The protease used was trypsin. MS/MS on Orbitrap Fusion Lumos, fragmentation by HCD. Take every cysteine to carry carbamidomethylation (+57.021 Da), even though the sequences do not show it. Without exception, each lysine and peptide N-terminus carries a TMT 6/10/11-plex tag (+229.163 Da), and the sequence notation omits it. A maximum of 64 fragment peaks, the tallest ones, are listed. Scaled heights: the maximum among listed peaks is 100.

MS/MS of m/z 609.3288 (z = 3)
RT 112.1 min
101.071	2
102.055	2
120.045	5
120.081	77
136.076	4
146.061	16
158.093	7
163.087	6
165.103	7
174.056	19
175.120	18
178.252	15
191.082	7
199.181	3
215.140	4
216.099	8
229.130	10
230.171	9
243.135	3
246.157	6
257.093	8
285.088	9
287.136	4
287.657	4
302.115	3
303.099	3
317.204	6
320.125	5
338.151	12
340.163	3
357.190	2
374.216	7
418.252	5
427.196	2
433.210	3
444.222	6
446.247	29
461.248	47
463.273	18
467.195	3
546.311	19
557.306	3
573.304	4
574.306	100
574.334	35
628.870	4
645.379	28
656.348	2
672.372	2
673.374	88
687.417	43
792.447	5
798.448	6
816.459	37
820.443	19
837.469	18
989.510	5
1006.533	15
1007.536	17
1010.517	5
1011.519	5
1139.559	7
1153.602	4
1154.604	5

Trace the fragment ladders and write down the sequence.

The precursor ion at m/z 609.3288 carries charge 3+, so its neutral mass is 1824.965 Da.

The y series goes from the C-terminus, and its starting value is water plus a proton (19.018):
y1 175.120: +156.102 = R
y2 246.157: +71.037 = A
y3 374.216: +128.059 = Q
y4 461.248: +87.032 = S
y5 574.334: +113.086 = L/I
y6 687.417: +113.083 = L/I
y7 816.459: +129.042 = E
y8 1006.533: +190.074 = W(+3.99)
y9 1153.602: +147.069 = F
Last y -> MH+ (whole peptide): 672.37 = an open gap

In the b series, reading runs from the N-terminus and begins at a proton (1.007):
b1 317.204: +316.197 = S with the terminal +229.16
b2 446.247: +129.043 = E
b3 574.306: +128.059 = Q
b4 673.374: +99.068 = V
b5 820.443: +147.069 = F
b6 1010.517: +190.074 = W(+3.99)
b7 1139.559: +129.042 = E

Sequence matched: SEQVFW(+3.99)ELISQAR (theoretical mass 1824.957 Da). Note that the steps do not separate L from I.

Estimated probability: 90%
Fragment assignments: [(101.071, "imm Q"), (102.055, "imm E"), (120.081, "imm F"), (158.093, "y1-NH3"), (175.120, "y1"), (215.140, "internal-EL-CO"), (216.099, "internal-SQ"), (229.130, "y2-NH3"), (230.171, "tag ion"), (243.135, "internal-EL"), (246.157, "y2"), (287.136, "internal-SQA"), (302.115, "internal-W(+3.99)E-H2O"), (317.204, "b1"), (320.125, "internal-W(+3.99)E"), (338.151, "internal-FW(+3.99)"), (357.190, "y3-NH3"), (374.216, "y3"), (418.252, "a2"), (433.210, "internal-W(+3.99)EL"), (444.222, "y4-NH3"), (446.247, "b2"), (461.248, "y4"), (467.195, "internal-FW(+3.99)E"), (546.311, "a3"), (557.306, "y5-NH3"), (574.306, "b3"), (574.334, "y5"), (645.379, "a4"), (656.348, "b4-NH3"), (673.374, "b4"), (687.417, "y6"), (792.447, "a5"), (798.448, "y7-H2O"), (816.459, "y7"), (820.443, "b5"), (989.510, "y8-NH3"), (1006.533, "y8"), (1007.536, "y8 iso1"), (1010.517, "b6"), (1011.519, "b6 iso1"), (1139.559, "b7"), (1153.602, "y9")]